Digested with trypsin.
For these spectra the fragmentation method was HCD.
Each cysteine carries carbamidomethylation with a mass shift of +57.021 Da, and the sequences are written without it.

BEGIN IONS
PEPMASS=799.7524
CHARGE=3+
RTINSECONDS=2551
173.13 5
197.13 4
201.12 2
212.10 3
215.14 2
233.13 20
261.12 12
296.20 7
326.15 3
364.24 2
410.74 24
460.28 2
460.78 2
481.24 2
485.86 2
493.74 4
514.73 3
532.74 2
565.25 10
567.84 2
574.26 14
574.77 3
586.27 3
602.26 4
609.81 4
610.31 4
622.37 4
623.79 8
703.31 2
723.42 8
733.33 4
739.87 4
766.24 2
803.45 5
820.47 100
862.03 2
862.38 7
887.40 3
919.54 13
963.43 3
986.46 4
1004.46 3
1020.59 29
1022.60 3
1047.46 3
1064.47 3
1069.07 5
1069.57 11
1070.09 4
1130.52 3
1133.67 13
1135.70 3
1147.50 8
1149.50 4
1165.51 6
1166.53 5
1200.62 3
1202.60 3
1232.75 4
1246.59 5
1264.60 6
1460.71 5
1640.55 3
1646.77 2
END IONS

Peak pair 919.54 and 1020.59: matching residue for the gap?
The match is threonine (T): gap 101.05, residue mass 101.05.

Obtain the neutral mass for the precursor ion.
M = (m/z − 1.00728) × 3 = 2396.235 Da.

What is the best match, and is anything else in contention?
PYPNNFETTTVITVPTGYRVK (prob. 0.99)

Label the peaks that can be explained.
- y5, 622.37
- y6, 723.42
- y7, 820.47
- y7++, 410.74
- y8, 919.54
- y8++, 460.28
- y9, 1020.59
- y10, 1133.67
- y11, 1232.75
- y19++, 1069.07
- b2, 261.12
- b6, 733.33
- b7, 862.38
- b8, 963.43
- b9, 1064.47
- b10, 1165.51
- b11, 1264.60
- y7-NH3, 803.45
- b9-NH3, 1047.46
- b10-H2O, 1147.50
- b11-H2O, 1246.59
- b13-H2O, 1460.71
- a2, 233.13
- internal TV-CO, 173.13
- internal VP, 197.13
- internal TV, 201.12
- internal PN, 212.10
- internal IT, 215.14
- internal PNN, 326.15
- internal PNNFE, 602.26
- internal PNNFET, 703.31
- y8++ isotope, 460.78
- y19++ isotope, 1069.57

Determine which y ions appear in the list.
y5, y6, y7, y8, y9, y10, y11 and y19.

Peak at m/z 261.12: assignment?
Peak at m/z 261.12, assigned b2: the first 2 residues (PY), charge 1+.